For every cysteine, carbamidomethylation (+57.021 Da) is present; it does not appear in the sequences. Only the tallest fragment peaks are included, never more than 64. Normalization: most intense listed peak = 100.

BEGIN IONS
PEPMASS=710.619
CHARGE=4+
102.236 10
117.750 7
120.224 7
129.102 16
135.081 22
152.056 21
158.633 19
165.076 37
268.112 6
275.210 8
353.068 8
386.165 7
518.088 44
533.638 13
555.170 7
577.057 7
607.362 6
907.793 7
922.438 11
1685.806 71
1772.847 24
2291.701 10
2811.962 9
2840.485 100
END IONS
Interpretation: KVEIPGVATTASPSSEVGRFFETQSSK, probability 60% or anything else, probability 40%
Observed mass: 2838.447 Da
Fragment matches: 129.102 = y1-H2O, 922.438 = y17++, 1685.806 = y15, 1772.847 = y16

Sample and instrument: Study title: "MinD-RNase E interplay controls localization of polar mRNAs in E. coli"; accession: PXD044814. Species sampled: Escherichia coli. Recorded for this sample: strain: chi1488 (minicell-producing); material: minicells (cell poles); extract: anti-GFP pull-down of MS2-GFP-bound RNA, on-bead tryptic digest. For digestion, trypsin was used. The instrument was Q Exactive Plus. Fragment peaks have been charge-reduced to 1+ wherever their charge could be determined.